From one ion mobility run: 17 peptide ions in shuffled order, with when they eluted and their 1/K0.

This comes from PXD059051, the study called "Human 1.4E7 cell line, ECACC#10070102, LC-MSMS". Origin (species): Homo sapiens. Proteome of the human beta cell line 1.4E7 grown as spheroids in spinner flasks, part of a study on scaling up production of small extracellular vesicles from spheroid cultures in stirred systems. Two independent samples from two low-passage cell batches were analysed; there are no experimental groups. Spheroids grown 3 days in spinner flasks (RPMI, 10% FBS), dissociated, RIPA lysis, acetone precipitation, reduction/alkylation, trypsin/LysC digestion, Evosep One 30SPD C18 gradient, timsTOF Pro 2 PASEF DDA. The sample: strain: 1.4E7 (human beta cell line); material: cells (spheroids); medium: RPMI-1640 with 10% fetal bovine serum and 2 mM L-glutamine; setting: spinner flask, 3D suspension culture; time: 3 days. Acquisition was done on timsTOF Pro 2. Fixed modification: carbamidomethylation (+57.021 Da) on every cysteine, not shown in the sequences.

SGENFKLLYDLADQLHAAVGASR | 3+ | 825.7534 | 41.9 min | 0.978
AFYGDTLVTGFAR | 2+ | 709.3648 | 33.6 min | 0.993
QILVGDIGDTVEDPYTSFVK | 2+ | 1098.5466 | 37.8 min | 1.234
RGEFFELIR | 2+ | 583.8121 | 30.4 min | 0.892
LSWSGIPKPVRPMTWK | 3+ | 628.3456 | 29.7 min | 0.897
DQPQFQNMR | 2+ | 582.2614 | 14.5 min | 0.879
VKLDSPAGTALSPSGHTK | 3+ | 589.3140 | 13.2 min | 0.900
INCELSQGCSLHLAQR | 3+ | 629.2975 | 18.9 min | 0.921
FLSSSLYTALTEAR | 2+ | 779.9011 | 36.6 min | 1.048
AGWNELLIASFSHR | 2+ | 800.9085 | 38.1 min | 1.092
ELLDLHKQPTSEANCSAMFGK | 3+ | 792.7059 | 23.6 min | 0.935
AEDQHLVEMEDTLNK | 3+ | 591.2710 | 22.7 min | 0.827
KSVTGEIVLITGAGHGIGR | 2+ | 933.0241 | 27.0 min | 1.211
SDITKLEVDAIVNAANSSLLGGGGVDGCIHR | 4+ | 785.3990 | 41.1 min | 1.045
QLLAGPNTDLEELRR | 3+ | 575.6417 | 26.1 min | 0.819
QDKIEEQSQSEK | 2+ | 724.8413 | 5.0 min | 0.984
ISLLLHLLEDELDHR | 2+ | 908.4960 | 42.0 min | 1.177